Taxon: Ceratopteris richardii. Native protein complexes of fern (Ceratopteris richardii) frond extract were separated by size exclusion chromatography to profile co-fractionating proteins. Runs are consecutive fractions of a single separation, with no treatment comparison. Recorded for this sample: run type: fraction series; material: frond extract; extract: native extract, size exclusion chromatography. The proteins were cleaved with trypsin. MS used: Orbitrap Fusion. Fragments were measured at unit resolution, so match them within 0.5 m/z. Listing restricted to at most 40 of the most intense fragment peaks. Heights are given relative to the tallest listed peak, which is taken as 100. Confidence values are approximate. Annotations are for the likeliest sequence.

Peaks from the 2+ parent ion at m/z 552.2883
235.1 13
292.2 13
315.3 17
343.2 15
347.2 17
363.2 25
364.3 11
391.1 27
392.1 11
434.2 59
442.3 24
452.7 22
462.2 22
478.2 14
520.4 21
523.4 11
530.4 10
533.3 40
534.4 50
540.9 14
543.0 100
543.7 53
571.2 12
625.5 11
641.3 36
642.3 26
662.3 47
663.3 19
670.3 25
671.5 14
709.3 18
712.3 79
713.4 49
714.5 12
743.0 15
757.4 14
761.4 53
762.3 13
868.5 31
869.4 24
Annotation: 315.3 is a(4) | 343.2 is b(4) | 347.2 is y(3) | 434.2 is y(4) | 442.3 is b(5) | 533.3 is y(5) | 543.0 is prec-H2O++ | 571.2 is b(6) | 662.3 is y(6) | 663.3 is y(6) isotope | 670.3 is b(7) | 757.4 is b(8) | 761.4 is y(7) | 762.3 is y(7) isotope
Putative IDs:
1) ASAIVEVSDGR	secure, 99%
PTMs: none
Error: +0.2 ppm
Share of listed intensity explained: 42%
Backbone bonds with an ion: 5 of 10
Taxon: Ceratopteris richardii
Measured neutral mass: 1102.562 Da
Residues whose order the peaks leave open: A1-I4, D9-R11